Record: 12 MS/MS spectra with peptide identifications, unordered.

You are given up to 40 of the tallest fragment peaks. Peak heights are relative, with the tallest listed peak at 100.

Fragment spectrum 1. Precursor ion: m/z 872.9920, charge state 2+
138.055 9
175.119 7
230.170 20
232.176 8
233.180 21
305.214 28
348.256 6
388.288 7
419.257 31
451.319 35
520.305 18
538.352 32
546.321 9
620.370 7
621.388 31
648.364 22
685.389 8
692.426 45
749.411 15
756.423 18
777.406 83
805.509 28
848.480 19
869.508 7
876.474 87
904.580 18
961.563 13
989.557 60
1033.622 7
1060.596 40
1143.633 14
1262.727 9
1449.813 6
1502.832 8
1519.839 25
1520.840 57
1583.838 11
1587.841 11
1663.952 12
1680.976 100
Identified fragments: 305.214 -> whole tag; 419.257 -> b1; 451.319 -> y1; 520.305 -> b2; 538.352 -> y2; 620.370 -> a3; 621.388 -> y3-CH4SO; 648.364 -> b3; 685.389 -> y3; 692.426 -> y4-CH4SO; 749.411 -> a4; 756.423 -> y4; 777.406 -> b4; 805.509 -> y5-CH4SO; 848.480 -> a5; 869.508 -> y5; 876.474 -> b5; 904.580 -> y6-CH4SO; 961.563 -> a6; 989.557 -> b6; 1033.622 -> y7-CH4SO; 1060.596 -> b7; 1143.633 -> b8-CH4SO; 1262.727 -> y9-CH4SO
ID: [+304.2071]-NTQEVIAM[+15.9949]SK[+304.2071] (high)
Error: +0.5 ppm

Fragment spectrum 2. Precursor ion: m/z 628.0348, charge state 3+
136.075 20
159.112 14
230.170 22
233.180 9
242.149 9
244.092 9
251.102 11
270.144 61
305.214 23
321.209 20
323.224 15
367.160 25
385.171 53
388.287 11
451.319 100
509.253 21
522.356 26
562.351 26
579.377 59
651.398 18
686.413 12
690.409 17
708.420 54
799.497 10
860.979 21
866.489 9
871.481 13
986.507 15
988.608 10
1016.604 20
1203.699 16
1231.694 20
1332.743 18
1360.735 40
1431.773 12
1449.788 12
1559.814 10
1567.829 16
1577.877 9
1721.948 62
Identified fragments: 305.214 -> whole tag; 451.319 -> y1; 522.356 -> y2; 651.398 -> y3; 686.413 -> b3-NH3; 799.497 -> b4-NH3; 866.489 -> y5; 988.608 -> a6; 1016.604 -> b6; 1203.699 -> a8; 1231.694 -> b8; 1332.743 -> a9; 1360.735 -> b9; 1431.773 -> b10
ID: [+304.2071]-LREIAESQEAK[+304.2071] (fairly high)
Error: +0.5 ppm

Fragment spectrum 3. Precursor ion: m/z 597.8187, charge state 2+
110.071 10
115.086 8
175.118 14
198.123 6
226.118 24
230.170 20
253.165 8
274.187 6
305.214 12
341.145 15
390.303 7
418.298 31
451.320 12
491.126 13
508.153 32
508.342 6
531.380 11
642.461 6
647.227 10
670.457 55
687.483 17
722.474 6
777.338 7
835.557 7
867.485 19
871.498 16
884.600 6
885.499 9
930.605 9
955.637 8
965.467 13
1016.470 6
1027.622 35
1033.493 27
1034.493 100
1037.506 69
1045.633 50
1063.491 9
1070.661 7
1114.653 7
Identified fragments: 305.214 -> whole tag; 341.145 -> internal-PQD; 390.303 -> a1; 418.298 -> b1; 491.126 -> y4-NH3; 508.153 -> y4; 531.380 -> b2; 647.227 -> y5-NH3; 670.457 -> b3-NH3; 687.483 -> b3; 777.338 -> y6; 1027.622 -> b6
ID: [+304.2071]-LLRPQDC[+45.9877] (fairly high)

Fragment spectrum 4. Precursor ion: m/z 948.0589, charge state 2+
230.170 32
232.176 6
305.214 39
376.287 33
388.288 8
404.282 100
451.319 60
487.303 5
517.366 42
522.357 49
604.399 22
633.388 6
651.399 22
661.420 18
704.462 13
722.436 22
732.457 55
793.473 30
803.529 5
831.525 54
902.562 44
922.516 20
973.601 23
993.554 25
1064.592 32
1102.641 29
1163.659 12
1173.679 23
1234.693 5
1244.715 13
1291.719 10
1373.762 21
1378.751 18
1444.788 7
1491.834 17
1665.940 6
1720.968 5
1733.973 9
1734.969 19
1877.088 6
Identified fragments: 305.214 -> whole tag; 376.287 -> a1; 404.282 -> b1; 451.319 -> y1; 517.366 -> b2; 522.357 -> y2; 604.399 -> b3; 633.388 -> y3-H2O; 651.399 -> y3; 661.420 -> b4; 704.462 -> a5; 722.436 -> y4; 732.457 -> b5; 793.473 -> y5; 803.529 -> a6; 831.525 -> b6; 902.562 -> b7; 922.516 -> y6; 973.601 -> b8; 993.554 -> y7; 1064.592 -> y8; 1102.641 -> b9; 1163.659 -> y9; 1173.679 -> b10; 1234.693 -> y10; 1244.715 -> b11; 1291.719 -> y11; 1373.762 -> b12; 1378.751 -> y12; 1444.788 -> b13; 1491.834 -> y13
ID: [+304.2071]-VLSGAVAAEAAEAK[+304.2071] (high)
Error: +0.6 ppm

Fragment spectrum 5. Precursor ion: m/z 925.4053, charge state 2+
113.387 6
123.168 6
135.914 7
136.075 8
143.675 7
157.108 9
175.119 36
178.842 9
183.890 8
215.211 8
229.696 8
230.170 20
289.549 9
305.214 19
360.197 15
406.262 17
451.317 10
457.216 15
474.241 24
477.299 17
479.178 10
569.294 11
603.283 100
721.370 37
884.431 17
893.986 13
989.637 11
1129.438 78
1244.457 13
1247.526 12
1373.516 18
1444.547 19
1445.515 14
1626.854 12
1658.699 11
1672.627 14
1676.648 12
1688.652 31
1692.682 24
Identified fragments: 136.075 -> immonium Y; 157.108 -> y1-H2O; 175.119 -> y1; 305.214 -> whole tag; 360.197 -> y3; 406.262 -> b1; 457.216 -> y4-NH3; 474.241 -> y4; 477.299 -> b2; 479.178 -> internal-AEDY; 603.283 -> y5; 721.370 -> b4; 884.431 -> b5; 1129.438 -> y9; 1244.457 -> y10; 1247.526 -> b8; 1373.516 -> y11; 1444.547 -> y12
ID: [+304.2071]-TAEDYC[+45.9877]VDENGQR (fairly high)

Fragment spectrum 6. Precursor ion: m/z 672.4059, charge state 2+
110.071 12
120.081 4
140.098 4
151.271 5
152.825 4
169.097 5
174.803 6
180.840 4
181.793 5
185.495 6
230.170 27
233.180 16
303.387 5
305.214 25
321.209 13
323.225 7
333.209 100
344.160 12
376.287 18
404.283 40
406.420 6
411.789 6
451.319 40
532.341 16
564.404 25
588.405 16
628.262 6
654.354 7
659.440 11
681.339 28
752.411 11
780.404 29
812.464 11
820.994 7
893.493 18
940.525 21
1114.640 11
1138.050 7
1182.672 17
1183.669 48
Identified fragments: 305.214 -> whole tag; 376.287 -> a1; 404.283 -> b1; 451.319 -> y1; 532.341 -> b3; 564.404 -> y2; 681.339 -> b4; 752.411 -> a5; 780.404 -> b5; 812.464 -> y4; 893.493 -> b6; 940.525 -> y6
ID: [+304.2071]-VGAC[+45.9877]VLK[+304.2071] (fairly high)

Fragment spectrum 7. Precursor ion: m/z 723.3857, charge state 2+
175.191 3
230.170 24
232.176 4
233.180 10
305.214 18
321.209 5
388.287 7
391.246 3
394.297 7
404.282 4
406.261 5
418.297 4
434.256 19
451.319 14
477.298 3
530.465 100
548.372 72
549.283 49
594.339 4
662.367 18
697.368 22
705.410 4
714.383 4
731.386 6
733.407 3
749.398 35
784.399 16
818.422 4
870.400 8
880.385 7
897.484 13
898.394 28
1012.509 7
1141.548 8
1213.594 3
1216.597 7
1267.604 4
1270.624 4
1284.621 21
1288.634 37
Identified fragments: 305.214 -> whole tag; 406.261 -> a1; 434.256 -> b1; 451.319 -> y1; 548.372 -> y2; 549.283 -> b2; 662.367 -> b3; 697.368 -> y3; 714.383 -> prec-H2O(2+); 731.386 -> b4-H2O; 749.398 -> b4; 784.399 -> y4; 870.400 -> a5; 880.385 -> b5-H2O; 897.484 -> y5; 898.394 -> b5; 1012.509 -> y6
ID: [+304.2071]-EDLSC[+45.9877]PK[+304.2071] (fairly high)

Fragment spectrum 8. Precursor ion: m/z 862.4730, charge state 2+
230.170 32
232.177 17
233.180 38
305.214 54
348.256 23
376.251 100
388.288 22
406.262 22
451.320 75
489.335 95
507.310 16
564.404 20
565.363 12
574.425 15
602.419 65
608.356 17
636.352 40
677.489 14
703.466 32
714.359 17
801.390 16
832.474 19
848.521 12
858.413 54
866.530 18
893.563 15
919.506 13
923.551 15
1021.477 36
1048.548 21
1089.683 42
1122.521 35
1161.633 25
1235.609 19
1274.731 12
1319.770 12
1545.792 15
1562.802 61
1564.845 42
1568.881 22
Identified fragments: 305.214 -> whole tag; 348.256 -> a1; 376.251 -> b1; 451.320 -> y1; 489.335 -> b2; 565.363 -> y2; 574.425 -> a3; 602.419 -> b3; 703.466 -> b4; 714.359 -> y3; 801.390 -> y4; 848.521 -> b5-H2O; 858.413 -> y5; 866.530 -> b5; 923.551 -> b6; 1021.477 -> y6; 1122.521 -> y7; 1235.609 -> y8
ID: [+304.2071]-ALLTYGSC[+45.9877]NK[+304.2071] (fairly high)

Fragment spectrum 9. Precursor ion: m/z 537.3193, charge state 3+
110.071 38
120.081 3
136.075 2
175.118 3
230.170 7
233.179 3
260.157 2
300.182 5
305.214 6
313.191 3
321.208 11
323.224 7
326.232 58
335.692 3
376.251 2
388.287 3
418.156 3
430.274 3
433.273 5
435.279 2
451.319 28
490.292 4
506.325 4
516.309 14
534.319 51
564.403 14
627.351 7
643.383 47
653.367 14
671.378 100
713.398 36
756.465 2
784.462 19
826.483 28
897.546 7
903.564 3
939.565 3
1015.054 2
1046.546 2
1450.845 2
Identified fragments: 110.071 -> immonium H; 305.214 -> whole tag; 376.251 -> b1; 433.273 -> b2; 451.319 -> y1; 506.325 -> a3; 516.309 -> b3-H2O; 534.319 -> b3; 564.403 -> y2; 643.383 -> a4; 653.367 -> b4-H2O; 671.378 -> b4; 713.398 -> y3; 756.465 -> a5; 784.462 -> b5; 826.483 -> y4; 897.546 -> b6; 939.565 -> y5; 1046.546 -> b7
ID: [+304.2071]-AGTHILC[+45.9877]IK[+304.2071] (fairly high)

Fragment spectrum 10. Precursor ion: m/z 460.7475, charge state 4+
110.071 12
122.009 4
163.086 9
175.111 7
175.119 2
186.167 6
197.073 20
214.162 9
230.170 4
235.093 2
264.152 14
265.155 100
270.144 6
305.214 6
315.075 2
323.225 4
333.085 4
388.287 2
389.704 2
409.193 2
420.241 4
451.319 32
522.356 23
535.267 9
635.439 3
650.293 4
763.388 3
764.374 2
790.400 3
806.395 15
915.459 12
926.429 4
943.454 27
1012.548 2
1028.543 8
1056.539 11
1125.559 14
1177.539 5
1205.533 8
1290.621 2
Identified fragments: 110.071 -> immonium H; 305.214 -> whole tag; 409.193 -> internal-DRH; 420.241 -> b1; 451.319 -> y1; 522.356 -> y2; 535.267 -> b2; 635.439 -> y3; 650.293 -> b3; 806.395 -> b4; 915.459 -> a5; 926.429 -> b5-NH3; 943.454 -> b5; 1028.543 -> a6; 1056.539 -> b6; 1177.539 -> a7; 1205.533 -> b7
ID: [+304.2071]-DDDRHLC[+45.9877]LAK[+304.2071] (fairly high)

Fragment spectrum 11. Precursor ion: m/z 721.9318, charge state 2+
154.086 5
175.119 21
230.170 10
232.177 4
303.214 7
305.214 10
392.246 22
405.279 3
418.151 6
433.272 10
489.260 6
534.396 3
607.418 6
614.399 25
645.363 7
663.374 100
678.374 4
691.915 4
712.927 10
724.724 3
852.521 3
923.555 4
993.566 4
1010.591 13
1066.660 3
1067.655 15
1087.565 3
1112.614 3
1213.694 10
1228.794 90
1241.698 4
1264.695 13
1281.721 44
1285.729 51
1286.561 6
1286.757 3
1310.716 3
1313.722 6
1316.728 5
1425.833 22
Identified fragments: 175.119 -> y1; 305.214 -> whole tag; 405.279 -> a1; 433.272 -> b1; 607.418 -> y2; 678.374 -> b4; 712.927 -> prec-H2O(2+); 852.521 -> y5; 923.555 -> y6; 993.566 -> y7-NH3; 1010.591 -> y7
ID: [+304.2071]-QSASGTK[+304.2071]R (fairly high)
Error: -0.5 ppm

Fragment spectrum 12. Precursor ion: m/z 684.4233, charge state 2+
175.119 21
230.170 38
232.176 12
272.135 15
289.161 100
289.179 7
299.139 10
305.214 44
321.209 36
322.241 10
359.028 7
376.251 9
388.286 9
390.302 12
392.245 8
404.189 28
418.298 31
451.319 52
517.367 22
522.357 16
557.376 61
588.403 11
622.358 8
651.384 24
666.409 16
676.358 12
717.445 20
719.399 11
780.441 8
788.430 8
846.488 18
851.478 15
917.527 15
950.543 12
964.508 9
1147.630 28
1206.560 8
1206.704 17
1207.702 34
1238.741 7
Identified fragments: 305.214 -> whole tag; 390.302 -> a1; 418.298 -> b1; 451.319 -> y1; 517.367 -> b2; 522.357 -> y2; 588.403 -> b3; 717.445 -> b4; 780.441 -> y4; 846.488 -> b5; 851.478 -> y5; 917.527 -> b6; 950.543 -> y6
ID: [+304.2071]-LVAEEAK[+304.2071] (high)
Error: +0.2 ppm

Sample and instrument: The material is from Mus musculus. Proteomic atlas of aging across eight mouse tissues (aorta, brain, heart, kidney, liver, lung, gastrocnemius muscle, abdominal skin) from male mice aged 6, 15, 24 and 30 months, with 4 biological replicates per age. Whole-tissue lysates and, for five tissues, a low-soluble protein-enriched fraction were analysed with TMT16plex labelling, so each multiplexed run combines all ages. Digestion of the proteins employed trypsin. The experiment used Orbitrap Fusion Lumos as its mass spectrometer.